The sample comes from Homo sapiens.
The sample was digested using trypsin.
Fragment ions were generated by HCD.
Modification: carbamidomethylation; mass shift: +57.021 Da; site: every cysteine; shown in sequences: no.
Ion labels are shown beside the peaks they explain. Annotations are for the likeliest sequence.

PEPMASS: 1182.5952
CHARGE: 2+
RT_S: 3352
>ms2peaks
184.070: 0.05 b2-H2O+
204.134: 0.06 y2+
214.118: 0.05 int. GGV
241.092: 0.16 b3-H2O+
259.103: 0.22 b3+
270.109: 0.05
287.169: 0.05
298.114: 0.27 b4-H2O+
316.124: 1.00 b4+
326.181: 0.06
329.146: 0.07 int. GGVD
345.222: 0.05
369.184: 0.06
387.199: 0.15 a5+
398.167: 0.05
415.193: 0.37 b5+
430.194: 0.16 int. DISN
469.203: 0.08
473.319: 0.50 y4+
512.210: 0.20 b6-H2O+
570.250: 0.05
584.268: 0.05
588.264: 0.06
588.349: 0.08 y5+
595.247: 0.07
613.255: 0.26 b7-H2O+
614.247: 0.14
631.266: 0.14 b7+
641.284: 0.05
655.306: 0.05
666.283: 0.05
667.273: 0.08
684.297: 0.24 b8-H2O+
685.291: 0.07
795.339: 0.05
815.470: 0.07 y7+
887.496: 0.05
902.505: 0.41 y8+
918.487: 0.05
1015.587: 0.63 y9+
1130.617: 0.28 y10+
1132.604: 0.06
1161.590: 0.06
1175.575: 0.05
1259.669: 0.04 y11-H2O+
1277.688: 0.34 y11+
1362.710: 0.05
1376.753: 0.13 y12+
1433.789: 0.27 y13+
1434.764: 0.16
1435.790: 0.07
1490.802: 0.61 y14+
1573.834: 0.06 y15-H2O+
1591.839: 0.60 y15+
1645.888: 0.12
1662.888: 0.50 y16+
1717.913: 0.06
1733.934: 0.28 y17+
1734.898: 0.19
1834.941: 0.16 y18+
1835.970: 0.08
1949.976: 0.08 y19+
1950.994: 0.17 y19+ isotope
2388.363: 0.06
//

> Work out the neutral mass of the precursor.
Subtract 1.00728 from the m/z and multiply the result by 2: 2363.176 Da.

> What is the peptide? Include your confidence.
#1 (+43.01)-GTGGVDTAATGGVFDISNLDRLGK: confident, 99%

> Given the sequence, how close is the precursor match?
+1.7 ppm, based on a calculated m/z of 1182.5931.

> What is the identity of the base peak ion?
The peak at m/z 316.124 belongs to b4+, i.e. the first 4 residues (GTGG), charge 1+.

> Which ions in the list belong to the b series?
b3, b4, b5 and b7.

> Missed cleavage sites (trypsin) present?
Missed cleavage count: 1; located after R21.